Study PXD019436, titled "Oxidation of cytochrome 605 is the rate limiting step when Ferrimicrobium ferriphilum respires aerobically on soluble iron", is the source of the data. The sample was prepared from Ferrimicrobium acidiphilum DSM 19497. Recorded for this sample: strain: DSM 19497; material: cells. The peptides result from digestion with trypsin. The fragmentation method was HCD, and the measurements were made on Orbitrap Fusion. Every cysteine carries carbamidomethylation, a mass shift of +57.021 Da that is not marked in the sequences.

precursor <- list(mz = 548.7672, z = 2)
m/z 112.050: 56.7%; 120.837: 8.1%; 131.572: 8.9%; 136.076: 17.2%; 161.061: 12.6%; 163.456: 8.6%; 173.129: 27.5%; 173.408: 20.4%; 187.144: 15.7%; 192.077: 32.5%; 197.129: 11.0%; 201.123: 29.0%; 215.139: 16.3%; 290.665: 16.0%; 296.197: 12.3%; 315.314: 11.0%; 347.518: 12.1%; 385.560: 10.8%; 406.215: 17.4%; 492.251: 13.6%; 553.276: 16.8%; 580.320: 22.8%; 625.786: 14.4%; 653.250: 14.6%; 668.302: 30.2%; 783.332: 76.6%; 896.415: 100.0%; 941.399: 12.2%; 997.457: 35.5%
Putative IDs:
#1 VTLDDSAGYR - almost certain, 99%
Chemical formula: C46H73N13O18
Monoisotopic mass: 1095.5197 Da
Mass error: +0.2 ppm
Intensity explained: 57%
Bond coverage: 5 of 9
Protein match: Succinate--CoA ligase [ADP-forming] subunit beta (sucC, A0A0D8FTE7)
Residues: 208-217
Taxon: Ferrimicrobium acidiphilum
Order not shown by the fragments: S6-R10
Fragment matches:
136.08	immonium Y
173.13	a2+
187.14	int. TL-CO
197.13	int. TL-H2O
201.12	b2+
215.14	int. TL
296.20	b3-H2O+
553.28	y5+
668.30	y6+
783.33	y7+
896.42	y8+
997.46	y9+